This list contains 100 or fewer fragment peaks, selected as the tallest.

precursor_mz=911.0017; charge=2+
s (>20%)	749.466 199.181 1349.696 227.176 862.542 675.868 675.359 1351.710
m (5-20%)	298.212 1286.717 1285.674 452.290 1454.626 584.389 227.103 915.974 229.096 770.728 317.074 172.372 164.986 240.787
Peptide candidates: {"IIASSPEM[Oxidation]NLPTVSALR[Label:13C(6)]": "90%"}
Elemental formula: C72[13C]6H135N21O26S
Precursor error: +4.4 ppm
Intensity explained: 64%
Bonds covered: 6 of 16
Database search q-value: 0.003
Protein: Pyrroline-5-carboxylate reductase 2 (PYCR2, Q96C36)
Location: 30-46
Taxon: Homo sapiens
Observed mass: 1819.989 Da
Order not shown by the fragments: P6-N9, P11-V13, S14-R17
Assigned peaks:
- a2, 199.181
- internal PE, 227.103
- b2, 227.176
- b3, 298.212
- y4, 452.290
- y12^2, 675.359
- y7, 749.466
- y8, 862.542
- y12, 1349.696
- b13-H2O, 1351.710

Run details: Material from Homo sapiens was analysed. The sample: strain: SNU-1; material: cells; health: stomach cancer; fraction: fraction 7. Protein digestion was performed with trypsin. Fragmentation: HCD; instrument: Q Exactive.